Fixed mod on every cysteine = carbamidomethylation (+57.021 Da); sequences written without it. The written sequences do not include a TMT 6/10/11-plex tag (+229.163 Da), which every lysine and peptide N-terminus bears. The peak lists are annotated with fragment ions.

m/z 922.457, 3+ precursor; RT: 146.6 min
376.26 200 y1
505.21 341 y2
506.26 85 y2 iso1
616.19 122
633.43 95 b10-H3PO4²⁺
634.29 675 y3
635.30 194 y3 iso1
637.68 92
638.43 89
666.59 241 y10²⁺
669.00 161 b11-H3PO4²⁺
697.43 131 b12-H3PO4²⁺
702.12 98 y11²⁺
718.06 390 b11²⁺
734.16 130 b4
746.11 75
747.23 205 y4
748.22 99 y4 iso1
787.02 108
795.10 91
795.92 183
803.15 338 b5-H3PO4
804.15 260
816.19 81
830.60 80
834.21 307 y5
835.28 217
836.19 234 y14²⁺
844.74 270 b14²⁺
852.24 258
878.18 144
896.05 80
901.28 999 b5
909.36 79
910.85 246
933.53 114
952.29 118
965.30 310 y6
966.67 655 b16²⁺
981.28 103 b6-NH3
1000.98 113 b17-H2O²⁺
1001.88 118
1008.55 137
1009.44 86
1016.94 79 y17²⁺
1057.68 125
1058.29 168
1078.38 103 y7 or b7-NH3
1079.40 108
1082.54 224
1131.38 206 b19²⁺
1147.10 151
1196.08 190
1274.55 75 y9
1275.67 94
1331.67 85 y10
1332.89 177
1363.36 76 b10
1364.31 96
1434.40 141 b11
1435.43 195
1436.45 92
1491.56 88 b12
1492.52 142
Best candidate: QMNMS(+79.97)PPPGNAGPVIMSLEEK
How sure: 99%
Formula: C110[13C]8H196N27[15N]2O38PS3; Intensity explained: 61%; Bonds covered: 13 of 20; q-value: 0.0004; Stretches of unproven order: Q1-M4, P8-N10, P13-V14

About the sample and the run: Sample species: Mus musculus. Experimental condition: strain: Collaborative Cross strains (mixed in multiplex); material: liver; treatment: fasted 6 hours; extract: Fe-NTA phosphopeptide enrichment; multiplexed samples: male and female mice of 58 Collaborative Cross strains plus pooled reference. Digestion of the proteins employed trypsin. Fragmentation type: CID. Fragment tolerance: 0.5 m/z.